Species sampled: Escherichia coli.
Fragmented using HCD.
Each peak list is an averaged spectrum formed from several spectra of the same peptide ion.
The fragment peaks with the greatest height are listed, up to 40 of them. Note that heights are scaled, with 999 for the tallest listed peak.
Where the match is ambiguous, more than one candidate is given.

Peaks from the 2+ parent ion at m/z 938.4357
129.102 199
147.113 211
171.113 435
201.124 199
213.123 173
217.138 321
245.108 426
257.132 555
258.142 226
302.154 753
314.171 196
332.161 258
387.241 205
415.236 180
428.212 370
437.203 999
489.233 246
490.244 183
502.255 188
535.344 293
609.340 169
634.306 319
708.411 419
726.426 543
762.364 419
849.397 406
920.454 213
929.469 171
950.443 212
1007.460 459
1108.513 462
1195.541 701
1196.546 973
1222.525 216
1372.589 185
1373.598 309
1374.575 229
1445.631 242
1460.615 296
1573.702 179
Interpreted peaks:
129.102  y1-H2O
147.113  y1
171.113  b2
258.142  y2-H2O
302.154  b3
332.161  MLS internal
387.241  a4
415.236  b4
490.244  y4
634.306  y6
762.364  y8
849.397  y9
950.443  y10
1007.460  y11
1108.513  y12
1195.541  y13
1196.546  y13 M+1
Top candidate: VAMLSY(ox)STGTSGAGSDVEK 99%
Modifications: oxidation on Y6
Formula: C77H126N20O32S
Calculated mass: 1874.8568 Da
Share of listed intensity explained: 48%
Backbone bonds with an ion: 12 of 18
Protein's organism: Escherichia coli